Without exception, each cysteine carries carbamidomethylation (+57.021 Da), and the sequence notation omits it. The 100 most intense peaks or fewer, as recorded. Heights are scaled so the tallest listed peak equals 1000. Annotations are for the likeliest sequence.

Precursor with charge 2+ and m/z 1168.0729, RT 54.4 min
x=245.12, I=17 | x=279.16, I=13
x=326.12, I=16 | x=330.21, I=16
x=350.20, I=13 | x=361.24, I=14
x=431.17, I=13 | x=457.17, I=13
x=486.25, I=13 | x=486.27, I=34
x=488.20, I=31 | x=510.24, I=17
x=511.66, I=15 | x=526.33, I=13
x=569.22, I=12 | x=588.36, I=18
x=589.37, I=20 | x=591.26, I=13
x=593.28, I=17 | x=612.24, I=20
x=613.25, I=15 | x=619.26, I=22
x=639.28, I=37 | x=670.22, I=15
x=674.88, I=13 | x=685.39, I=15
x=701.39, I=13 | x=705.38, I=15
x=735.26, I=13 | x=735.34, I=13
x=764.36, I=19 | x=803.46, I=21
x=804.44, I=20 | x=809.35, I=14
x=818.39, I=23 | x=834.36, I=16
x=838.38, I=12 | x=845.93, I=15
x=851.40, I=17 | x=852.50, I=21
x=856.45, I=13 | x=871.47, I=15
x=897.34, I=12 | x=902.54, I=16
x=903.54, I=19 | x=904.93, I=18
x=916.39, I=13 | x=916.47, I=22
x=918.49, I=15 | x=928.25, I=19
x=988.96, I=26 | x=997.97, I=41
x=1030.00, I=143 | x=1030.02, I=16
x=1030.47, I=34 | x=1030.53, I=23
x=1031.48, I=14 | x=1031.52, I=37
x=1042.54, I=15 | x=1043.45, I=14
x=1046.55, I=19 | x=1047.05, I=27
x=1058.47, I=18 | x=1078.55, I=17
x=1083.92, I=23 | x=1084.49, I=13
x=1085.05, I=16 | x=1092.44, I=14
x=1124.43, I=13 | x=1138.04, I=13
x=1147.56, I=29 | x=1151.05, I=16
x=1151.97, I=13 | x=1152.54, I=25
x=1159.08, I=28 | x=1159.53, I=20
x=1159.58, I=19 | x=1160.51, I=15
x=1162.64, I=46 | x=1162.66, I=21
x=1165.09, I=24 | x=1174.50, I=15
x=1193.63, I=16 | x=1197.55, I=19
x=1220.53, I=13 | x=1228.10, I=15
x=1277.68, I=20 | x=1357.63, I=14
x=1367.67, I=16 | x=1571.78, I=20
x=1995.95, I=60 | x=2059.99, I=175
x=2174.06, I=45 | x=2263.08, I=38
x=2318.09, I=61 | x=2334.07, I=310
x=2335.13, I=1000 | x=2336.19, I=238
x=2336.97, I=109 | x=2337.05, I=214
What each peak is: 361.24 y3+; 588.36 y5+; 764.36 b6+; 803.46 y7+; 902.54 y8+; 903.54 y8+ isotope; 1030.00 y17++; 1030.47 a8+; 1031.48 a8+ isotope; 1058.47 b8+; 1159.08 p-H2O++; 1159.58 p-H2O++ isotope; 1162.64 y10+; 1277.68 y11+; 1571.78 y13+; 2335.13 p+
Proposed peptides:
  YIPDFQMYDPYVSQNITIK (90%)
Modified residues: none | Molecular formula: C109H159N23O32S | Theoretical neutral mass: 2334.1242 Da | Precursor mass error: +3.0 ppm | Protein's organism: Chryseobacterium nematophagum | Order not shown by the fragments: Y1-I2, P3-Q6, M7-Y8, P10-Y11, S13-Q14, N15-I16, T17-K19

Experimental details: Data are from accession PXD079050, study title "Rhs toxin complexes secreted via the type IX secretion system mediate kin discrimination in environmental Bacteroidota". Sample: Chryseobacterium nematophagum. Experimental condition: material: culture supernatant (secreted proteins); time: overnight culture; extract: TCA precipitation. Digestion of the proteins employed trypsin. Instrument | timsTOF HT.